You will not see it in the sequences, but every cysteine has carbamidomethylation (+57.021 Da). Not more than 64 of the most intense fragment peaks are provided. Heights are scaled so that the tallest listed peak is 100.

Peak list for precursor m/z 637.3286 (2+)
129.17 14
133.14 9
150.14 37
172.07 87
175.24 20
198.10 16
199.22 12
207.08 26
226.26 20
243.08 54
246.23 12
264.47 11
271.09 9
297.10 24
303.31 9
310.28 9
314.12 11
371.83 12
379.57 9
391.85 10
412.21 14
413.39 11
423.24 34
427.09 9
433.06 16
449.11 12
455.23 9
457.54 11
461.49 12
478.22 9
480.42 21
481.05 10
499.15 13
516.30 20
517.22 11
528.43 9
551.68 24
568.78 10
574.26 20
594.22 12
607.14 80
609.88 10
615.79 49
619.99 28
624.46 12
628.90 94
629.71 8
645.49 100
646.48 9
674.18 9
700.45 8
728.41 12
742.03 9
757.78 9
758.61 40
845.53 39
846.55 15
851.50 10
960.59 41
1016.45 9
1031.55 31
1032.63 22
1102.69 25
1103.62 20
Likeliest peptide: [Carbamyl]-QAADSIAEAAKR (80%)
Observed mass: 1272.643 Da
Assigned peaks:
m/z 172.07: b1
m/z 175.24: y1
m/z 226.26: b2-17
m/z 243.08: b2
m/z 297.10: b3-17
m/z 303.31: y2
m/z 314.12: b3
m/z 412.21: b4-17
m/z 423.24: y8^2
m/z 481.05: y9^2
m/z 499.15: b5-17
m/z 516.30: b5
m/z 574.26: y5
m/z 645.49: y6
m/z 646.48: y6+i
m/z 700.45: b7
m/z 758.61: y7
m/z 845.53: y8
m/z 846.55: y8+i
m/z 960.59: y9
m/z 1031.55: y10
m/z 1032.63: y10+i
m/z 1102.69: y11
m/z 1103.62: y11+i

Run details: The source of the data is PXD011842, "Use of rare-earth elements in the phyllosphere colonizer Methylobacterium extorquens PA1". The sample is from Methylorubrum extorquens PA1. Sample conditions: strain: PA1; material: bacterial cells; setting: in planta (Arabidopsis thaliana phyllosphere). The proteins underwent trypsin digestion. The fragmentation method was HCD, and the measurements were made on Orbitrap Fusion. Fragments were measured at unit resolution, so match them within 0.5 m/z.